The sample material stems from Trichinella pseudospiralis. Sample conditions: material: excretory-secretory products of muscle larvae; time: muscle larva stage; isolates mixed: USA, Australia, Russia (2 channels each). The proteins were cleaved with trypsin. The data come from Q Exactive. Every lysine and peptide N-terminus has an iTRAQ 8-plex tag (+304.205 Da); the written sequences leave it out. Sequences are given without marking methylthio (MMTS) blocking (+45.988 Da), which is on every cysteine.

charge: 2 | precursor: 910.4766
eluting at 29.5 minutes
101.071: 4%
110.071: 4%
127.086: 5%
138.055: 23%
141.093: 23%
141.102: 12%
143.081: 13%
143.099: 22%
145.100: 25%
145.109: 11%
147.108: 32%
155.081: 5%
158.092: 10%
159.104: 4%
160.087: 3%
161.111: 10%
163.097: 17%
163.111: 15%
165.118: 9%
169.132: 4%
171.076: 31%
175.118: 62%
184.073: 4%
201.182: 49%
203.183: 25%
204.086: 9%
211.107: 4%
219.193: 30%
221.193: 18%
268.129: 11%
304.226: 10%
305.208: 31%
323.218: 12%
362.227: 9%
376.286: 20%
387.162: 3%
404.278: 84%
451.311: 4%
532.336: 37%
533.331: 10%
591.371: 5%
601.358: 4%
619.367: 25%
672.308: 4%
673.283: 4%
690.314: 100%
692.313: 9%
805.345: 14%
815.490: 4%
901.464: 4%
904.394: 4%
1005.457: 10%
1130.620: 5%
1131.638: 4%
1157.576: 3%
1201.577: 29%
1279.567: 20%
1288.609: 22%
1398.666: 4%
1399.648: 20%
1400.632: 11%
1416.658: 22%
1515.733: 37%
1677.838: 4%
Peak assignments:
175.118: y1
690.314: y6
805.345: y7
904.394: y8
1005.457: y9
1201.577: y11
1288.609: y12
1416.658: y13
404.278: b1
532.336: b2
619.367: b3
815.490: b5
1130.620: b8
158.092: y1-NH3
387.162: y3-NH3
672.308: y6-H2O
673.283: y6-NH3
1398.666: y13-H2O
1399.648: y13-NH3
601.358: b3-H2O
376.286: a1
591.371: a3
901.464: parent-H2O²⁺
101.071: immonium Q
Call: VQSPVTVDGTQNDR (high, 99%)
Molecular formula: C68[13C]7H126N23[15N]O28
Bond coverage: 8 of 13
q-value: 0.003
Precursor neutral mass: 1818.939 Da
Order taken from the database: P4-V5, G9-D13